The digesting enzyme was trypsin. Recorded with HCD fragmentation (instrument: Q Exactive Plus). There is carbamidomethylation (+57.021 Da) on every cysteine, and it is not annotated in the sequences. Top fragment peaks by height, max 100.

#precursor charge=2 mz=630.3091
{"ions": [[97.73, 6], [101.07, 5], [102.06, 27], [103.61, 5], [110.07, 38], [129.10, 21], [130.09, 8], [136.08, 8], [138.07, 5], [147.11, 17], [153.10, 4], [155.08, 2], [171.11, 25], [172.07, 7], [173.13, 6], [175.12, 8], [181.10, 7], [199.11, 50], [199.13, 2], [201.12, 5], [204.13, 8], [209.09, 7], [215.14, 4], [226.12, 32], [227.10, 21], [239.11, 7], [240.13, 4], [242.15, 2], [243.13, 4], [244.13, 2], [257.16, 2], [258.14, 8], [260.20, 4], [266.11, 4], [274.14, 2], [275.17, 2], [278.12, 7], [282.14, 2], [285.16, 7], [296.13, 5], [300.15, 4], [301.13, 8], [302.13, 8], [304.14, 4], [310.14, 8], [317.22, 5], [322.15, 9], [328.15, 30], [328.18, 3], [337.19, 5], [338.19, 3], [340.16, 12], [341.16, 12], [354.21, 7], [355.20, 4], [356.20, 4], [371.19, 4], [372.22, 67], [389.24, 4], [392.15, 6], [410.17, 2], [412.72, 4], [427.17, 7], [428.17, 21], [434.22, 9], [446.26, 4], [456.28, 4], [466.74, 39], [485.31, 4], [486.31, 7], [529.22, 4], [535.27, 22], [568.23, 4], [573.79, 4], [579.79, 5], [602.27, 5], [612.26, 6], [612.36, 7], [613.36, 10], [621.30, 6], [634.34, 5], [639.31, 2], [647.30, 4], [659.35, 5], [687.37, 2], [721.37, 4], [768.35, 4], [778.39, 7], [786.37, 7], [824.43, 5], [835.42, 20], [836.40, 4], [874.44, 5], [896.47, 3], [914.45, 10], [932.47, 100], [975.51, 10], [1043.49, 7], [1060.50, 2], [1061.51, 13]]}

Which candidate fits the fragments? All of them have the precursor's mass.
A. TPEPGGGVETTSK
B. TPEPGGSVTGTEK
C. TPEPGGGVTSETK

Candidate B. Matching b and y ions: 10 for A, 13 for B and 10 for C.

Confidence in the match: 99%
What each peak is:
y(1)	147.11
y(4)	434.22
y(5)	535.27
y(6)	634.34
y(7)	721.37
y(8)	778.39
y(9)	835.42
y(10)	932.47
y(10)++	466.74
y(11)	1061.51
y(12)++	579.79
b(2)	199.11
b(3)	328.15
y(1)-H2O	129.10
y(1)-NH3	130.09
y(2)-H2O	258.14
y(10)-H2O	914.45
y(11)-H2O	1043.49
b(2)-H2O	181.10
b(3)-H2O	310.14
a(2)	171.11
a(3)	300.15
prec-H2O++	621.30
int. PG	155.08
int. VT-CO	173.13
int. VT	201.12
int. GSV-H2O	226.12
int. PE	227.10
int. GSV	244.13
immonium E	102.06